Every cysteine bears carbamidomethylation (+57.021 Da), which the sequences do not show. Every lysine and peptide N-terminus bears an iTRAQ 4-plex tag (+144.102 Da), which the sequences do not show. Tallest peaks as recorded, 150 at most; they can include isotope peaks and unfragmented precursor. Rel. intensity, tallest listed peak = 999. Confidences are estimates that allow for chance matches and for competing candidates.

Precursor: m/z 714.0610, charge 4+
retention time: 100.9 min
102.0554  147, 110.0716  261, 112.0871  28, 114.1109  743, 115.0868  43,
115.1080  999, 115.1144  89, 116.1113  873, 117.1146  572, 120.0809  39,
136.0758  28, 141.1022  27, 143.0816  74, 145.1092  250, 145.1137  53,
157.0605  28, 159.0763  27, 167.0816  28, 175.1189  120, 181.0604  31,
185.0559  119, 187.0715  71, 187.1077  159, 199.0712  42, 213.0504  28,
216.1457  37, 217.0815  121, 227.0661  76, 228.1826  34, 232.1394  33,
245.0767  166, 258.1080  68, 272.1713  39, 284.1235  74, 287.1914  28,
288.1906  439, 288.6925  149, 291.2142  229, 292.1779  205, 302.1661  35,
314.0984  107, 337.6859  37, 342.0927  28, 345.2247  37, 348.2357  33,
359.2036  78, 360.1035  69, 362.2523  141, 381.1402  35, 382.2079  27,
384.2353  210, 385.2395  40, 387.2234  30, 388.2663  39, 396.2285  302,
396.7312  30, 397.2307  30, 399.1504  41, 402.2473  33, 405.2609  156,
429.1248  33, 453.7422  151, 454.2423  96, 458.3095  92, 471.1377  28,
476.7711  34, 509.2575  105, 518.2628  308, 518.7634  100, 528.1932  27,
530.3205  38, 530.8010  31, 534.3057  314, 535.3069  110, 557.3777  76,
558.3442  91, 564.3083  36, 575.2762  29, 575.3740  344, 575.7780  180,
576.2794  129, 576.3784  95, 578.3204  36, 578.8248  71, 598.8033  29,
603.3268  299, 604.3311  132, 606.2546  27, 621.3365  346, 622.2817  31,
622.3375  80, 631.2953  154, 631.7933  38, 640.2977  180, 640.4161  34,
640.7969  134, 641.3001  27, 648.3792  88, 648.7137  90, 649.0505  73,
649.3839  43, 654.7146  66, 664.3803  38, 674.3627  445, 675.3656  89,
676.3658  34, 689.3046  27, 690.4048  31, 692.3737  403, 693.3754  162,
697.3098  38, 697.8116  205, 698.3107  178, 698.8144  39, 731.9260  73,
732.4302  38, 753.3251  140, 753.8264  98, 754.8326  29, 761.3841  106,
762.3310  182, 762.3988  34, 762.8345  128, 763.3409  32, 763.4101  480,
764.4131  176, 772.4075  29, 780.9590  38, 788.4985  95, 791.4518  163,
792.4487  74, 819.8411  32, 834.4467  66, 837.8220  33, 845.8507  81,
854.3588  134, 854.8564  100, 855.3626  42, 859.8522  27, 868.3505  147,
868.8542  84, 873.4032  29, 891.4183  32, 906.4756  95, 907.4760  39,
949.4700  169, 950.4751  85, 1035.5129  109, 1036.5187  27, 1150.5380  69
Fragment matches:
mz,ion
102.0554,Imm-E
112.0871,Imm-R-NH3
114.1109,tag reporter
115.0868,internal-AA-CO
115.1080,tag reporter
115.1144,tag reporter
116.1113,tag reporter
117.1146,tag reporter
120.0809,Imm-F
143.0816,internal-AA
145.1092,whole tag
159.0763,internal-SA
187.0715,internal-AD
199.0712,internal-ES-H2O
217.0815,internal-ES
227.0661,internal-DE-H2O
245.0767,internal-DE
258.1080,internal-AAD
288.1906,y4²⁺
288.6925,y4²⁺ isotope
291.2142,y1
292.1779,b1
342.0927,internal-DED-H2O
345.2247,y2-NH3
360.1035,internal-DED
362.2523,y2
387.2234,y6-H2O²⁺
396.2285,y6²⁺
396.7312,y6²⁺ isotope
397.2307,y6²⁺ 2nd isotope
405.2609,b2
453.7422,y7²⁺
454.2423,y7²⁺ isotope
509.2575,y8-H2O²⁺
518.2628,y8²⁺
518.7634,y8²⁺ isotope
534.3057,b3
535.3069,b3 isotope
558.3442,y4-NH3
575.3740,y4
575.7780,y9²⁺
576.2794,y9²⁺ isotope
576.3784,y4 isotope
603.3268,b4-H2O
604.3311,b4-H2O isotope
621.3365,b4
622.3375,b4 isotope
631.2953,y10-H2O²⁺
631.7933,y10-H2O²⁺ isotope
640.2977,y10²⁺
640.7969,y10²⁺ isotope
641.3001,y10²⁺ 2nd isotope
664.3803,a5
674.3627,b5-H2O
675.3656,b5-H2O isotope
676.3658,b5-H2O 2nd isotope
689.3046,y11-NH3²⁺
690.4048,y5
692.3737,b5
693.3754,b5 isotope
697.8116,y11²⁺
698.3107,y11²⁺ isotope
698.8144,y11²⁺ 2nd isotope
753.3251,y12-H2O²⁺
753.8264,y12-H2O²⁺ isotope
762.3310,y12²⁺
762.8345,y12²⁺ isotope
763.3409,y12²⁺ 2nd isotope
763.4101,b6
764.4131,b6 isotope
791.4518,y6
792.4487,y6 isotope
819.8411,y13²⁺
834.4467,b7
854.3588,y14-H3PO4²⁺
854.8564,y14-H3PO4²⁺ isotope
855.3626,y14-H3PO4²⁺ 2nd isotope
906.4756,y7
907.4760,y7 isotope
949.4700,b8
950.4751,b8 isotope
1035.5129,y8
1036.5187,y8 isotope
1150.5380,y9
Ranking:
- FLESAAADVS[Phospho]DEDEDEDTDGRAK, almost certain
Theoretical neutral mass: 2852.2117 Da; Mass error: +1.1 ppm; Intensity explained: 79%; Bonds covered: 20 of 22; Organism: Mus musculus

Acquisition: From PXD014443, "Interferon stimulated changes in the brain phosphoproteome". The sample was sourced from Mus musculus. Recorded for this sample: material: primary astrocytes; extract: singly phosphorylated peptides; fraction: 2. The proteins underwent trypsin digestion. The instrument was Q Exactive.